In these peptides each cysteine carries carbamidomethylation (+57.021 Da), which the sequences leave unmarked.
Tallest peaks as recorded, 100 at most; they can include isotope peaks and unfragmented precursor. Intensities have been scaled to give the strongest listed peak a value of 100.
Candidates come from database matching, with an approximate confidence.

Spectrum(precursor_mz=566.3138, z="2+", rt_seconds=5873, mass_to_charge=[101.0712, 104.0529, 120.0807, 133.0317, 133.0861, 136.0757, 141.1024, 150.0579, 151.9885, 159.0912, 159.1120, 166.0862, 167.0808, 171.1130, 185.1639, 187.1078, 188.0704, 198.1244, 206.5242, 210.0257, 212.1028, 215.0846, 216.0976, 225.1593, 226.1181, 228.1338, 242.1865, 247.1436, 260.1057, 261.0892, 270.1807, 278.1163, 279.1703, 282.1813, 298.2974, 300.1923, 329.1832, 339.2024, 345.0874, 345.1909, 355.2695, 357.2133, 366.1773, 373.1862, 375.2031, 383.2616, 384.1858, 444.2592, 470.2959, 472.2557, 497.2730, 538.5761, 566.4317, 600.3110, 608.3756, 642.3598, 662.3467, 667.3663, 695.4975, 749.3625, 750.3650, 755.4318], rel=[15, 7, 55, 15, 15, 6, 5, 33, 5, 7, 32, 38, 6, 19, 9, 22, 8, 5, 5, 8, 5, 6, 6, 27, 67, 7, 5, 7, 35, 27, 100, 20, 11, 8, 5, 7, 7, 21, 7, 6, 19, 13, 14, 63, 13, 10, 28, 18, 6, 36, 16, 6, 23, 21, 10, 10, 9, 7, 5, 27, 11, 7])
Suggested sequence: LGVIPQFVQM - 99%
Modified residues: none | Calculated mass: 1130.6158 Da | Matched intensity: 51% | Backbone bonds with an ion: 6 of 9 | Protein: Sideroflexin-4 (SFXN4, Q6P4A7) | Protein's organism: Homo sapiens | Order not fixed by the main ion series: L1-G2, P5-Q6, F7-V8
Peak labels:
270.1807 b3
373.1862 internal PQF
120.0807 Imm-F
472.2557 internal PQFV
260.1057 y2-H2O
150.0579 y1
261.0892 y2-NH3
749.3625 y6
339.2024 internal IPQ
600.3110 internal PQFVQ
278.1163 y2
355.2695 a4
171.1130 b2
101.0712 Imm-Q
375.2031 internal QFV
750.3650 y6 iso1
383.2616 b4
608.3756 b6
104.0529 Imm-M
242.1865 a3

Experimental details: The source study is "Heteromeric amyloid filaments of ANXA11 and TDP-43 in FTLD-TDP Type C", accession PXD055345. The sample was taken from Homo sapiens. Experimental condition: material: prefrontal cortex, sarkosyl-insoluble filament extract; clinical group: FTLD-TDP type C; extract: sarkosyl-insoluble, chymotrypsin digest; fraction: 2. For digestion, chymotrypsin was used. The spectra come from Q Exactive Plus, and fragmentation was by HCD.